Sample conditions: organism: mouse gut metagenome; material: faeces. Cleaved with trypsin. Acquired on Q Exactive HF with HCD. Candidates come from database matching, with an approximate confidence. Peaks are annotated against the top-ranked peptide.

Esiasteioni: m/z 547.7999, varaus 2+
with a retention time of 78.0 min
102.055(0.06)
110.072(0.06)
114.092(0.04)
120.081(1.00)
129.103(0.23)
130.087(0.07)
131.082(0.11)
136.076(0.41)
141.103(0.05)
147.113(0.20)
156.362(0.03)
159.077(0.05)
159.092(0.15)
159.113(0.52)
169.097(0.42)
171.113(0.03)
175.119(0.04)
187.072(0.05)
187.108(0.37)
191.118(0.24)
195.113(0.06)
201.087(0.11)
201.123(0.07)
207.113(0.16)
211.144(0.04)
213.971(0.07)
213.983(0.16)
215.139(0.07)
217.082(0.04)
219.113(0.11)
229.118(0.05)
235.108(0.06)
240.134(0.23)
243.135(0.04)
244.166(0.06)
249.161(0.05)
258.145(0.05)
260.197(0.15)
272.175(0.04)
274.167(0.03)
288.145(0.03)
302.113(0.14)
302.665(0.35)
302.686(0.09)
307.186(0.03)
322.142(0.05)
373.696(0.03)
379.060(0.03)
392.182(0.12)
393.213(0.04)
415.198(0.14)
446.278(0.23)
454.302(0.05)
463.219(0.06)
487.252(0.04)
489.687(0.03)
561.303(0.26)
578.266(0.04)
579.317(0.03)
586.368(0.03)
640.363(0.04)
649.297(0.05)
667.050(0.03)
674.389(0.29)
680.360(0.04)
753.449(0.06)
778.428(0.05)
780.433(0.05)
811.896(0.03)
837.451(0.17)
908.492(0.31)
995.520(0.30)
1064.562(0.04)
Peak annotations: 147.11 [y_1 +K], 260.20 [y_2 +I], 446.28 [y_3 +W], 561.30 [y_4 +D], 674.39 [y_5 +I], 837.45 [y_6 +Y], 908.49 [y_7 +A], 995.52 [y_8 +S], 187.11 [b_2 +VS], 258.15 [b_3 +A], 129.10 [y_1-H2O], 130.09 [y_1-NH3], 169.10 [b_2-H2O], 240.13 [b_3-H2O], 159.11 [a_2], 131.08 [int(SA-CO)], 159.08 [int(SA)], 201.12 [int(ID-CO)], 207.11 [int(AY-CO)], 229.12 [int(ID)], 235.11 [int(AY)], 302.11 [int(DW)], 322.14 [int(SAY)], 392.18 [int(YID)], 415.20 [int(IDW)], 463.22 [int(AYID)], 136.08 [Y immonium], 159.09 [W immonium]
Ranked matches: {"VSAYIDWIK": "firm, 99%"}
Monoisotopic mass: 1093.5808 Da
Mass error: +4.1 ppm
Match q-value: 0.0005
Neutral mass: 1093.585 Da
Residues whose order the peaks leave open: none